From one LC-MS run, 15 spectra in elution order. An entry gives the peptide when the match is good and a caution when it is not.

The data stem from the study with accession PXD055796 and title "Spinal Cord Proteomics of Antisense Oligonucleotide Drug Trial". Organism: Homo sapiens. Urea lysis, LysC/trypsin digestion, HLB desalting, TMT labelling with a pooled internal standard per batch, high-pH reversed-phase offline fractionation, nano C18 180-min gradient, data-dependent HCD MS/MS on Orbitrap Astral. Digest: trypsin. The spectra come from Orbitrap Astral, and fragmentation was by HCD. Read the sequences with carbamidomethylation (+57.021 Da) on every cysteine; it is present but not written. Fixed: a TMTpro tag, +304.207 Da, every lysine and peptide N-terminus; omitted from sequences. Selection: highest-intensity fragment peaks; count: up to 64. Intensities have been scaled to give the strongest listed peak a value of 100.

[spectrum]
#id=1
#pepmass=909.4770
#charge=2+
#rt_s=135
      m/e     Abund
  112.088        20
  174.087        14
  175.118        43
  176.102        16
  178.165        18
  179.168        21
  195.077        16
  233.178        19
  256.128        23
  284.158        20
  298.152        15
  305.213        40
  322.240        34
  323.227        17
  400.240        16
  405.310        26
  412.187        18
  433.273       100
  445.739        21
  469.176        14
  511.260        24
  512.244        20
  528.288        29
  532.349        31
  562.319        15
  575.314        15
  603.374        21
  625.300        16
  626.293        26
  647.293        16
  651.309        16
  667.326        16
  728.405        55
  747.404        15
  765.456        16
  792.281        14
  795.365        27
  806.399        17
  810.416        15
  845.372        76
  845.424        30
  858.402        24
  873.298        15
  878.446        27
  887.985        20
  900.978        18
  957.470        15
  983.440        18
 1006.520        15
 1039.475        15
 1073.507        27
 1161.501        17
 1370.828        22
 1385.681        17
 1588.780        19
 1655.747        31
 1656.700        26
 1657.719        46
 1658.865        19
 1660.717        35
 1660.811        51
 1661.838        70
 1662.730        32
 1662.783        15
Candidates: {"QVAEQGGDLSPAANR isolated at M+1": 0.99}
Molecular formula: C69[13C]7H126N22[15N]2O27; Calculated monoisotopic mass: 1815.9400 Da; Bond coverage: 7 of 14; Protein match: Serine/threonine-protein kinase 10 (STK10, O94804); Residues the ladder does not order: E4-Q5, G6-D8, L9-S10, P11-N14
Fragment ions:
immonium R-17	112.09
y(1)	175.12
tag ion	305.21
b(1)	433.27
y(5)-17	511.26
y(5)	528.29
b(2)	532.35
b(3)	603.37
y(7)	728.41
y(10)	957.47

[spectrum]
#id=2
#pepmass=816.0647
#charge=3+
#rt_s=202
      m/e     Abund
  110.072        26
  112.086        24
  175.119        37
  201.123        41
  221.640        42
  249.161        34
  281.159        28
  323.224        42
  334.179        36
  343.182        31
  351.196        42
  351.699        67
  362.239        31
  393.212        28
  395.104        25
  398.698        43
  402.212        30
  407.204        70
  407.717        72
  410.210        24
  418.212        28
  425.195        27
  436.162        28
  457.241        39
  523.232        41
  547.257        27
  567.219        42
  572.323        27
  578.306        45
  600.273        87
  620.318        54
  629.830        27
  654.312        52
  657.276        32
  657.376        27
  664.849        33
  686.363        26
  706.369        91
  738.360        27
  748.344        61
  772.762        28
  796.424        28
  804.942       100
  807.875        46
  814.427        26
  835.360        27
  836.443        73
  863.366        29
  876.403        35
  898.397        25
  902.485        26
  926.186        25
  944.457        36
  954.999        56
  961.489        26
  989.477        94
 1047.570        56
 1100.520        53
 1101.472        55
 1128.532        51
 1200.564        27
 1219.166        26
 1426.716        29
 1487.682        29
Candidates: {"HENQMRDLQ(deam)LQCEANVR": 0.80, "HENQ(deam)MRDLQLQCEANVR": 0.05, "other": 0.15}
Protein match: STE20-like serine/threonine-protein kinase (SLK, Q9H2G2)
Fragment ions (first sequence):
immonium H	110.07
immonium R-17	112.09
y(1)	175.12
b(1)^2	221.64
b(3)-18^2	334.18
b(3)^2	343.18
b(4)-17^2	398.70
a(3)	657.38
b(8)^2	664.85
y(6)	748.34
y(7)	876.40
b(5)	944.46
y(8)	989.48
y(9)-18	1100.52

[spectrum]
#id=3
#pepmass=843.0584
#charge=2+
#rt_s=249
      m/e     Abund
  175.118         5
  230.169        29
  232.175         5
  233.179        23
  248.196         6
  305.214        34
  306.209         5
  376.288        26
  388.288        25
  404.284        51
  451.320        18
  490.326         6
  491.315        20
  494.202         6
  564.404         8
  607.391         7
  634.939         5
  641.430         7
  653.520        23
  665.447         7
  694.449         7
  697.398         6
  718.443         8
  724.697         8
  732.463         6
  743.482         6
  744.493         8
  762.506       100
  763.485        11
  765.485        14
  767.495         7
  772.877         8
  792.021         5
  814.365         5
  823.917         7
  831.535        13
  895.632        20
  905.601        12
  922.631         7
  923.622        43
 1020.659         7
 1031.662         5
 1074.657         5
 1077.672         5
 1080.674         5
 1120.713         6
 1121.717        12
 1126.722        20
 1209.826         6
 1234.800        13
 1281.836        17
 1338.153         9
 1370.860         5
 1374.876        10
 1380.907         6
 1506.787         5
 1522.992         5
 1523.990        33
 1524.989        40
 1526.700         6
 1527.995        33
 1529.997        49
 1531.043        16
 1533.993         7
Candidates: {"VSKPTLK": 0.99}
Molecular formula: C59[13C]21H140N12[15N]6O19; Calculated monoisotopic mass: 1684.1069 Da; Precursor mass error: -2.7 ppm; Bond coverage: 6 of 6; Protein match: Acetyl-CoA acetyltransferase, mitochondrial (ACAT1, P24752); Termini: one end was not made by the enzyme; Residues the ladder does not order: none
Fragment ions:
tag ion	305.21
a(1)	376.29
b(1)	404.28
y(1)	451.32
b(2)	491.32
y(2)	564.40
y(6)^2	641.43
y(3)	665.45
int. SKPT	718.44
y(4)-18	744.49
y(4)	762.51
a(3)	895.63
b(3)-18	905.60
b(3)	923.62
b(4)	1020.66
b(5)	1121.72
b(6)	1234.80
y(6)	1281.84

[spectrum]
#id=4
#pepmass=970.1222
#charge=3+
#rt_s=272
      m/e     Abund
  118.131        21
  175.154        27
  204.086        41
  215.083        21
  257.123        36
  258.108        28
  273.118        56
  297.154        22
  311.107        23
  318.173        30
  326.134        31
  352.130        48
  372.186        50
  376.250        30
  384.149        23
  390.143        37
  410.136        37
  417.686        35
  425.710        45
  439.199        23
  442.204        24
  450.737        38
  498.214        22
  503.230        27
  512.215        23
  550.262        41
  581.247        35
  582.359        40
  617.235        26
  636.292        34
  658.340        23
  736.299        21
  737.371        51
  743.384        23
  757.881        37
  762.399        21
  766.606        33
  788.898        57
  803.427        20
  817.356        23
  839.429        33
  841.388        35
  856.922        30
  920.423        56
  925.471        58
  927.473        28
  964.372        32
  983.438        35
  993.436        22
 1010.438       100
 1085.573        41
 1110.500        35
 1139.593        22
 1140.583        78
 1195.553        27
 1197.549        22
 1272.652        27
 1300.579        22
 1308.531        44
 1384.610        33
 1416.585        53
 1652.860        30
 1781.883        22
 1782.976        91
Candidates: {"AGDMGNCVSGQQQEGGVSEEMK isolated at M+2": 0.60, "other": 0.40}
Fragment ions:
b(1)	376.25
y(2)	582.36
y(5)	927.47
b(7)	1010.44
y(8)	1140.58

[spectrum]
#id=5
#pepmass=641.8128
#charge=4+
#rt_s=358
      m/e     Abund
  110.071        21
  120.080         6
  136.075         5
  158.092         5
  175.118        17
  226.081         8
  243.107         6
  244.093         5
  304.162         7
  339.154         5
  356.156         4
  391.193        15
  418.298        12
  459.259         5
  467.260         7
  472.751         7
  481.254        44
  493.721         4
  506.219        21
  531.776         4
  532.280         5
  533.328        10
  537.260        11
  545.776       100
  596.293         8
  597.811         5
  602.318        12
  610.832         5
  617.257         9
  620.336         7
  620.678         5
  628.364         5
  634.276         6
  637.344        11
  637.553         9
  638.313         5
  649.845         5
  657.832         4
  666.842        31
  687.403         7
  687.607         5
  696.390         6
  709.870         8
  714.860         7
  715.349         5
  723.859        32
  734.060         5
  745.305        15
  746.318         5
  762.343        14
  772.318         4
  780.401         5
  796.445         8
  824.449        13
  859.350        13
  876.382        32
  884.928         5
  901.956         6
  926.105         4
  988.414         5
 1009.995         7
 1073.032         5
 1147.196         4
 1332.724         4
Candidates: {"LDYQHEIENLQNQQDSER isolated at M+1": 0.99}
Molecular formula: C101[13C]7H168N30[15N]2O40; Calculated monoisotopic mass: 2562.2271 Da; Bond coverage: 17 of 17; Protein match: CAP-Gly domain-containing linker protein 1 (CLIP1, P30622); Residues the ladder does not order: none
Fragment ions:
immonium H	110.07
immonium Y	136.08
y(1)-17	158.09
y(1)	175.12
int. EN-18	226.08
int. QN	243.11
int. EN	244.09
y(2)	304.16
y(3)	391.19
b(1)	418.30
b(5)-17^2	472.75
b(5)^2	481.25
y(8)-18^2	493.72
y(4)	506.22
b(2)	533.33
b(6)-17^2	537.26
b(6)^2	545.78
b(7)^2	602.32
y(5)-17	617.26
y(5)	634.28
b(8)-18^2	657.83
b(8)^2	666.84
b(3)	696.39
b(9)-18^2	714.86
b(9)-17^2	715.35
b(9)^2	723.86
y(6)-17	745.31
y(6)	762.34
b(10)^2	780.40
a(4)	796.45
b(4)	824.45
y(7)-17	859.35
y(7)	876.38

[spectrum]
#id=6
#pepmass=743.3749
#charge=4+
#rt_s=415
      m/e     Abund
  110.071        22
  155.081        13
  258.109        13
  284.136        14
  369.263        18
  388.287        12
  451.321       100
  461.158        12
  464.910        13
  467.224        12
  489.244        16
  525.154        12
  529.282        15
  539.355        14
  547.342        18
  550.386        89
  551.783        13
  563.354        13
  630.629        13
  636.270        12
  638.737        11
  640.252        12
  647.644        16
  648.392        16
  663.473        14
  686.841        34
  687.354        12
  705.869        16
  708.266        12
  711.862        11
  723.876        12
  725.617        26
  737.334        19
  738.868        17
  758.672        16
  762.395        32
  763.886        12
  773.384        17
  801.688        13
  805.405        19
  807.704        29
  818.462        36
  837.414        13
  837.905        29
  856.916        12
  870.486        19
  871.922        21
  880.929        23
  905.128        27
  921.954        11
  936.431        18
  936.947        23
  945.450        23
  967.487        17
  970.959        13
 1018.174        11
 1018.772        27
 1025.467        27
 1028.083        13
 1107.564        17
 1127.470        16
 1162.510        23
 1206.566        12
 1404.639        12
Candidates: {"ELAEAM(ox)AAQHTAESECEQLVK isolated at M+1": 0.99}
Molecular formula: C112[13C]14H207N29[15N]4O44S2; Calculated monoisotopic mass: 2968.4767 Da; Bond coverage: 12 of 20; Protein match: Nuclear mitotic apparatus protein 1 (NUMA1, Q14980); Residues the ladder does not order: E1-L2, A3-A5, M6-A7, Q9-H10, T11-E13, E17-Q18
Fragment ions:
immonium H	110.07
int. EQ	258.11
y(1)	451.32
b(2)	547.34
y(2)	550.39
y(3)	663.47
b(10)^2	686.84
precursor-17^4	738.87
b(12)-18^2	763.89
b(5)	818.46
b(13)^2	837.41
b(14)-18^2	871.92
b(14)^2	880.93
b(15)^2	945.45
y(14)^2	967.49
b(16)^2	1025.47
b(8)	1107.56

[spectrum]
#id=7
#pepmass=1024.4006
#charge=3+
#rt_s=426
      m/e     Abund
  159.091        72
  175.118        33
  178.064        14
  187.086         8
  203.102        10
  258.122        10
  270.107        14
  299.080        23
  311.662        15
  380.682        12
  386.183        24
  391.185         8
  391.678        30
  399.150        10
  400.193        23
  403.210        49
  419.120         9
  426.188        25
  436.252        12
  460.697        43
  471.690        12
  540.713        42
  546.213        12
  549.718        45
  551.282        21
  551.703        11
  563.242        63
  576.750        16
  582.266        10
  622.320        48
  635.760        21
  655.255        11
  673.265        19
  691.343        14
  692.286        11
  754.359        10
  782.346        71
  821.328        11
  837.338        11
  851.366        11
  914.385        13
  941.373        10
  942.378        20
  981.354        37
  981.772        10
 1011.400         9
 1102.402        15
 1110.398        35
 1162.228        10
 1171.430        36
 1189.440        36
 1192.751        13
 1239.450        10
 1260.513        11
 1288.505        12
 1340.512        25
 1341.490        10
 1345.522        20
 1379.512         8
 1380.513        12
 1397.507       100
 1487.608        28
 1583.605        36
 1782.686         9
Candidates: {"MDACCCSVGAAWGTEECEECPMR isolated at M+1": 0.99}
Molecular formula: C114[13C]7H189N33[15N]2O44S7; Calculated monoisotopic mass: 3069.1848 Da; Bond coverage: 20 of 22; Protein match: Fibrillin-1 (FBN1, P35555); Residues the ladder does not order: P21-M22
Fragment ions:
immonium W	159.09
y(1)	175.12
int. AW	258.12
y(3)-17	386.18
y(3)	403.21
int. EEC	419.12
b(1)	436.25
y(4)-17	546.21
b(2)	551.28
y(4)	563.24
b(3)	622.32
y(5)	692.29
b(4)	782.35
y(6)	821.33
a(5)	914.39
y(16)^2	941.37
b(5)	942.38
y(7)	981.35
b(6)	1102.40
y(8)	1110.40
b(7)-18	1171.43
b(7)	1189.44
y(9)	1239.45
a(8)	1260.51
b(8)	1288.51
y(10)	1340.51
b(9)	1345.52
y(11)-18	1379.51
y(11)-18 13C	1380.51
y(11)	1397.51
b(11)	1487.61
y(12)	1583.61
y(15)	1782.69

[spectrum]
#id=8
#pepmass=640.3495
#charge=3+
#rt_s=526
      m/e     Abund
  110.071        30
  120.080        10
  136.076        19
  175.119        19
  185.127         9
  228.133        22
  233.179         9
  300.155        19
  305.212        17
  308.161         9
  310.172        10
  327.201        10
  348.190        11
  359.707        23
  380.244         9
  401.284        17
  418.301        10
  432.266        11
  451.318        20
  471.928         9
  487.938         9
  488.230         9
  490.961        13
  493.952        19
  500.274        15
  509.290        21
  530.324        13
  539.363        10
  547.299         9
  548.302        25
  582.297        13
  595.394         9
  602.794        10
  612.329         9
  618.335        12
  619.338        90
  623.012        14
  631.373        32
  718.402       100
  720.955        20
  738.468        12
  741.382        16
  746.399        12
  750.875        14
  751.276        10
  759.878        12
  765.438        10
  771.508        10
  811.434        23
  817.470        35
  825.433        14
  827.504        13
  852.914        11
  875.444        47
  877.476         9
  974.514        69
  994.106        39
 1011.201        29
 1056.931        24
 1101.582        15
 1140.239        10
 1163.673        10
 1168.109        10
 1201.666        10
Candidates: {"GADAVVQVEDTELIR": 0.99}
Molecular formula: C76[13C]7H140N20[15N]2O29; Calculated monoisotopic mass: 1918.0332 Da; Precursor mass error: -3.4 ppm; Bond coverage: 11 of 14; Protein match: Gephyrin (GPHN, Q9NQX3); Termini: one end was not made by the enzyme; Residues the ladder does not order: G1-D3
Fragment ions:
y(1)	175.12
tag ion	305.21
int. VVQ	327.20
y(3)	401.28
y(4)	530.32
b(3)	548.30
b(4)	619.34
y(5)	631.37
b(5)	718.40
y(6)	746.40
b(6)	817.47
y(7)	875.44
y(8)	974.51
y(10)	1201.67

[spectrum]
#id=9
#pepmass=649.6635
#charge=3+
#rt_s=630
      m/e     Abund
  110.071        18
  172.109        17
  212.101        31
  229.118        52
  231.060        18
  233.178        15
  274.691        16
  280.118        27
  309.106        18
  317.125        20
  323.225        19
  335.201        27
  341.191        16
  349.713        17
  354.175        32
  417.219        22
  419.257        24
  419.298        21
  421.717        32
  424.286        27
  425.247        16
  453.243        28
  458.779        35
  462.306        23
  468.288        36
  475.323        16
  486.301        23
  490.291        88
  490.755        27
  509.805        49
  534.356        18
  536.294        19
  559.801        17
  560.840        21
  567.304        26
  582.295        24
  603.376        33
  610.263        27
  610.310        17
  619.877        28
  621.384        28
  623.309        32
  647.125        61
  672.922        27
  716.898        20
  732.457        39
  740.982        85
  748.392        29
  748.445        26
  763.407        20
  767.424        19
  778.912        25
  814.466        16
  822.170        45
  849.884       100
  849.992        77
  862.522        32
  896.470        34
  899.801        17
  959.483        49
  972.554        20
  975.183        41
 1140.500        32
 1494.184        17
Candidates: unidentified

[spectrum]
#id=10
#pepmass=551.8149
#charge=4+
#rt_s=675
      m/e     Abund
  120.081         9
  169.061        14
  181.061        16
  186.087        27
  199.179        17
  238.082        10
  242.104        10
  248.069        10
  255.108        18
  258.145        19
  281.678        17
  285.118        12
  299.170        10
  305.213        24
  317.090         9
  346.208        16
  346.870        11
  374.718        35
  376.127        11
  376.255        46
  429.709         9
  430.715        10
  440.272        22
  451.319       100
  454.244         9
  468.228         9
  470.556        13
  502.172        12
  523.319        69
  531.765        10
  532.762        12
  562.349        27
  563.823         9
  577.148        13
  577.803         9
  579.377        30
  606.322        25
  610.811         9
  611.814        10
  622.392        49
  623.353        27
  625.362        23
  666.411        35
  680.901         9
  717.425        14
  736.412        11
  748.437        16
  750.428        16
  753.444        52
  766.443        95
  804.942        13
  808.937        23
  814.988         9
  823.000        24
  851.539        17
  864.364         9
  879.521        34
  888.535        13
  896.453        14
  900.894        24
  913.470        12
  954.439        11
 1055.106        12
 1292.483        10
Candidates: {"AFVSGLLIGQCSSQK isolated at M+1": 0.99}
Molecular formula: C85[13C]14H165N21[15N]4O28S; Calculated monoisotopic mass: 2202.2328 Da; Bond coverage: 11 of 14; Protein match: Protein odr-4 homolog (ODR4, Q5SWX8); Residues the ladder does not order: S4-G5, I8-Q10
Fragment ions:
immonium F	120.08
int. GQ	186.09
int. CS	248.07
int. SGL	258.15
y(2)-17^2	281.68
int. IGQ	299.17
tag ion	305.21
int. QCS	376.13
b(1)	376.26
y(1)	451.32
b(2)	523.32
y(2)-17	562.35
y(2)	579.38
y(8)^2	606.32
b(3)	622.39
y(3)	666.41
y(4)-17	736.41
b(5)-18	748.44
y(4)	753.44
b(5)	766.44
b(6)	879.52
y(5)-17	896.45
y(5)	913.47

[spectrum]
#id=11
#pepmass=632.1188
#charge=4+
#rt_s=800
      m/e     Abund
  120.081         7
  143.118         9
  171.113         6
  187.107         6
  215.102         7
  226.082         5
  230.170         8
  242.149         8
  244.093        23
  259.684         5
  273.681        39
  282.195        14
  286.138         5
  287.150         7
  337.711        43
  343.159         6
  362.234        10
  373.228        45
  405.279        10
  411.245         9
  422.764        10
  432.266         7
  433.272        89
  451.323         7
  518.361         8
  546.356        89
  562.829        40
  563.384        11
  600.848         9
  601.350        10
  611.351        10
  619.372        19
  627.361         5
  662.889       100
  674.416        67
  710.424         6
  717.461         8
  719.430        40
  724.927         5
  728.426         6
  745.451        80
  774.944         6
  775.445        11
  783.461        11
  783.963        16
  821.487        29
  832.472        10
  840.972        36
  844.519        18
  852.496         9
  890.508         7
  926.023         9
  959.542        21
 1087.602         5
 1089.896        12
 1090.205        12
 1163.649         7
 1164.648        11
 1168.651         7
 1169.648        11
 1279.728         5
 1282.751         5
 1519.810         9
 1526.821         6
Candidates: {"GALQAVDQLSLFRPLCK isolated at M+1": 0.99}
Molecular formula: C101[13C]14H192N26[15N]4O30S; Calculated monoisotopic mass: 2523.4492 Da; Bond coverage: 14 of 16; Protein match: 2-hydroxyacyl-CoA lyase 2 (ILVBL, A1L0T0); Residues the ladder does not order: F12-R13, P14-L15
Fragment ions:
immonium F	120.08
int. AV-28	143.12
int. AV	171.11
int. VD-28	187.11
int. VD	215.10
int. LQ	242.15
int. DQ	244.09
int. AVD	286.14
int. VDQ	343.16
b(1)	362.23
a(2)	405.28
y(4)^2	411.25
b(2)	433.27
y(1)	451.32
a(3)	518.36
b(3)	546.36
y(6)^2	562.83
y(2)	611.35
y(7)^2	619.37
precursor-18^4	627.36
y(8)^2	662.89
b(4)	674.42
y(9)-18^2	710.42
y(9)^2	719.43
b(5)-17	728.43
b(5)	745.45
y(10)-17^2	774.94
y(10)-17^2 13C	775.45
y(10)^2	783.46
y(10)^2 13C	783.96
y(4)	821.49
y(11)^2	840.97
b(6)	844.52
b(13)^2	852.50
y(12)^2	890.51
y(13)^2	926.02
b(7)	959.54
b(8)	1087.60

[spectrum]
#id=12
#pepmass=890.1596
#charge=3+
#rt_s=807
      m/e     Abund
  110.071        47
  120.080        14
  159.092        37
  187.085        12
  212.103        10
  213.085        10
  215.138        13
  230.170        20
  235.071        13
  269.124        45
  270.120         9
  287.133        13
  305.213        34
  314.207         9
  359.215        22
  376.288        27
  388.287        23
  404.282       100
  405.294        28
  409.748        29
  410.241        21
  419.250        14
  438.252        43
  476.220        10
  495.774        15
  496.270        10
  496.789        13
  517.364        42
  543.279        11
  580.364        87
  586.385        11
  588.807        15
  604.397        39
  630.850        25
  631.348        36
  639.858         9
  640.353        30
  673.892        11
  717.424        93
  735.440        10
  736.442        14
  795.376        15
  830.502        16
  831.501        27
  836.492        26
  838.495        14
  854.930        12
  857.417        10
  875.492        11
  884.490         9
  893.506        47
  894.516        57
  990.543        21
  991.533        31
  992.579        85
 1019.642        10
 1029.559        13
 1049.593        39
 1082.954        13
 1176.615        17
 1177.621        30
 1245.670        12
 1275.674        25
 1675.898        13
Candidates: {"VLSMTGVGQTLVWCLHKE isolated at M+2": 0.99}
Molecular formula: C107[13C]14H198N26[15N]4O32S2; Calculated monoisotopic mass: 2665.4581 Da; Bond coverage: 14 of 17; Protein match: GTP cyclohydrolase 1 feedback regulatory protein (GCHFR, P30047); Residues the ladder does not order: Q9-L11, K17-E18
Fragment ions:
immonium H	110.07
immonium W	159.09
int. TL	215.14
int. GQT-18	269.12
int. GQT	287.13
tag ion	305.21
int. TLV	314.21
y(3)^2	359.22
a(1)	376.29
b(1)	404.28
y(5)^2	495.77
b(2)	517.36
y(2)	580.36
b(3)-18	586.39
y(6)^2	588.81
b(3)	604.40
y(3)	717.42
b(4)	735.44
b(4) 13C	736.44
y(4)	830.50
y(4) 13C	831.50
b(5)	836.49
b(6)-18	875.49
b(6)	893.51
b(6) 13C	894.52
y(5)	990.54
b(7)	992.58
b(8)	1049.59
y(6)	1176.62
y(6) 13C	1177.62
y(7)	1275.67

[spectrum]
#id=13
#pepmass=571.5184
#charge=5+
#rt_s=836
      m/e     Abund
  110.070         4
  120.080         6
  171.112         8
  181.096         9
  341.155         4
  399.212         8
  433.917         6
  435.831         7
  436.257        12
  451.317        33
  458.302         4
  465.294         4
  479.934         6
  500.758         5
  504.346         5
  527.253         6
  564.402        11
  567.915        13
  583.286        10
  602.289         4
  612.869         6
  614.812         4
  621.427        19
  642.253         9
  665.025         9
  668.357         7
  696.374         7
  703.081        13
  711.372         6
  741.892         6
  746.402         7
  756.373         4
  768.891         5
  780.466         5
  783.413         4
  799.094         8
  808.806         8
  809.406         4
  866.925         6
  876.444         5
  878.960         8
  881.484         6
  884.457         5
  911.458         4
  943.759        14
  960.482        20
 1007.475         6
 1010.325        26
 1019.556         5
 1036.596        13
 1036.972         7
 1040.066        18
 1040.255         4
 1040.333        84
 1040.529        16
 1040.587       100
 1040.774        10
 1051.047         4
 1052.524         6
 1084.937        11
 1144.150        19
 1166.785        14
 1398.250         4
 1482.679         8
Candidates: {"MM(ox)ITSQDVLHSWAVPTLGLK isolated at M+2": 0.80, "M(ox)MITSQDVLHSWAVPTLGLK isolated at M+2": 0.05, "other": 0.15}
Protein match: Cytochrome c oxidase subunit 2 (MT-CO2, P00403)
Fragment ions (first sequence):
immonium H	110.07
b(1)	436.26
y(1)	451.32
y(6)-17^2	458.30
y(2)	564.40
b(2)	583.29
y(3)	621.43
b(3)	696.37
b(12)-17^2	866.93
b(5)	884.46
b(14)^2	960.48
y(16)-17^2	1019.56

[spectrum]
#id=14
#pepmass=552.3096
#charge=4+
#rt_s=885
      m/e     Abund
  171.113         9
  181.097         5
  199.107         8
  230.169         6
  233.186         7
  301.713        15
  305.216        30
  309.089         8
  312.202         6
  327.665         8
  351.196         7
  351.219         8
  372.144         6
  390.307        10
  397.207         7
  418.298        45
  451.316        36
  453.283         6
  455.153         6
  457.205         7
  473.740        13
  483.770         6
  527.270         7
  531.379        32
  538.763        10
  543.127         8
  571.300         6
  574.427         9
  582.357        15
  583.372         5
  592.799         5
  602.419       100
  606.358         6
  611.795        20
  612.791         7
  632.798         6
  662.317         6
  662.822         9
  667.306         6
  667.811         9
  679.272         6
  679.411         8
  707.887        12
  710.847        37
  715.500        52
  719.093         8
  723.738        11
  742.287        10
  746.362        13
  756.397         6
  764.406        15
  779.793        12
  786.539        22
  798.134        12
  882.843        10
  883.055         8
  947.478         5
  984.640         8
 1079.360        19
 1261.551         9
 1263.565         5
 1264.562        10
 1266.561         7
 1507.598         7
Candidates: {"ILALAPTFEMNPMK + a sodium ion in place of a proton (+21.982 Da) (site open)": 0.90}
Protein match: Contactin-1 (CNTN1, Q12860)
Fragment ions:
int. PT-28	171.11
int. PT-18	181.10
int. PT	199.11
a(1)	390.31
b(1)	418.30
y(1)	451.32
b(2)	531.38
a(3)	574.43
y(2)	582.36
b(3)	602.42
y(7)^2	611.80
y(8)^2	662.32
y(8)^2 13C	662.82
y(3)	679.41
y(9)^2	710.85
b(4)	715.50
y(10)^2	746.36
b(5)	786.54
b(7)	984.64

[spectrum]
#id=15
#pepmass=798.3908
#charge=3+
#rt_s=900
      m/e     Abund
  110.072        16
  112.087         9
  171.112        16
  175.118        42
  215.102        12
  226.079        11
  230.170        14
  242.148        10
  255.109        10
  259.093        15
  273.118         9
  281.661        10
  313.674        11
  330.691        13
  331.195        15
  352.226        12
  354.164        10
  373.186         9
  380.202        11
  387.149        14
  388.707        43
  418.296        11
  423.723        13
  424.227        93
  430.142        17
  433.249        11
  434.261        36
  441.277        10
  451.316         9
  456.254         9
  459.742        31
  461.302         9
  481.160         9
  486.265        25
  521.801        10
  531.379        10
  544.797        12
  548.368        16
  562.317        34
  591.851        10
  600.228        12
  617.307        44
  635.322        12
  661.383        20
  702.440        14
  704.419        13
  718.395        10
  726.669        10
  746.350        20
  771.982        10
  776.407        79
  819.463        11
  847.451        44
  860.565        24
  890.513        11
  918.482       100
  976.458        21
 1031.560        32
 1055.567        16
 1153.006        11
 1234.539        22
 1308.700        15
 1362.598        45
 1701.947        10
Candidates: {"EQVDAALGAEEMVEMLT(-h2o)DR": 0.55, "EQVDAALGAEEMVEMLTD(-h2o)R": 0.35}
Protein match: Dynactin subunit 1 (DCTN1, Q14203)
Fragment ions (first sequence):
immonium R-17	112.09
int. LG	171.11
y(1)	175.12
int. VD	215.10
int. ALG	242.15
int. EE	259.09
y(2)-17	273.12
y(3)	373.19
int. GAEE	387.15
b(1)	434.26
y(4)	486.27
b(2)	562.32
y(5)	617.31
b(3)	661.38
y(6)	746.35
b(4)	776.41
b(5)	847.45
b(6)	918.48
y(8)	976.46
b(7)	1031.56
y(10)	1234.54
y(12)	1362.60